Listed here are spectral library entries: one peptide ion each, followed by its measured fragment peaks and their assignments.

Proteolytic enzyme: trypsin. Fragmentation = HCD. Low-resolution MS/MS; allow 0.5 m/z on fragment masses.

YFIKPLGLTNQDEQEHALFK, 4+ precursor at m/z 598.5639
147.1|362 (y1)
171.2|122
183.1|343
209.1|136
211.1|169
226.1|110
233.2|164
242.2|160
268.2|442
283.2|1000 (a2)
284.2|251
294.3|493 (y2)
311.2|332 (b2)
312.2|108
351.3|107
353.3|178
381.3|148
396.3|131 (a3)
407.3|211 (y3)
424.2|112 (b3)
478.3|320 (y4)
479.4|111 (y4 isotope)
509.5|246
613.9|112 (y10-H2O 2+)
614.4|134
614.8|105
615.4|357 (y5)
616.5|106 (y5 isotope)
710.4|125
722.4|124
730.4|111 (y12 2+)
744.5|173 (y6)
819.6|203 (b7)
820.5|169
821.4|209
855.5|111 (y7-NH3)
1001.7|146 (y8)
1002.6|101 (y8 isotope)
1116.6|187 (y9)
1117.7|196
Conf.: 99%

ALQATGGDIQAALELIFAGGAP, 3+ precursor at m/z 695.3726
157.2|886
177.1|334
185.1|613 (b2)
186.1|576
187.1|501
191.1|293
200.1|283
219.1|301
243.2|586
244.1|327
257.2|555
301.2|329 (y4)
313.2|1000 (b3)
331.2|397
333.2|308
356.2|366
357.2|406
359.3|681
376.2|423
384.3|570 (b4)
404.4|307
414.2|313
457.3|422
461.3|320
485.5|613
513.2|283
513.7|473 (b11 2+)
514.1|387
517.3|292
530.2|336
606.3|310 (b13 2+)
613.4|307
658.9|308
697.4|383 (b8-NH3)
714.5|854 (b8)
715.4|286 (b8 isotope)
827.5|427 (b9)
956.7|386
1026.6|424 (b11)
1097.7|458 (b12)
Conf.: 99%

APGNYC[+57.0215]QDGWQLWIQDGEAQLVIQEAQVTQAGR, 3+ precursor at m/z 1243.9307
159.1|402 (immonium W)
187.1|116
200.1|110
232.2|181 (y2)
242.2|155
303.2|139 (y3)
432.2|108
532.3|418 (y5)
533.3|107 (y5 isotope)
614.4|122 (y6-NH3)
631.5|262 (y6)
720.4|109
742.5|136 (y7-NH3)
759.5|255 (y7)
830.6|487 (y8)
831.5|170 (y8 isotope)
832.5|110
835.4|152
959.6|413 (y9)
960.6|269 (y9 isotope)
961.7|108
963.4|110 (b9)
1070.7|224 (y10-NH3)
1087.7|557 (y10)
1088.7|355 (y10 isotope)
1089.7|162
1200.8|1000 (y11)
1201.8|559 (y11 isotope)
1202.7|204
1277.7|131 (b11)
1278.6|161
1299.8|422 (y12)
1300.9|275 (y12 isotope)
1301.8|137
1390.8|125 (b12)
1413.1|162 (y25 2+)
1413.9|159
1541.0|132 (y14)
1577.9|124
1612.1|105 (y15)
Conf.: 99%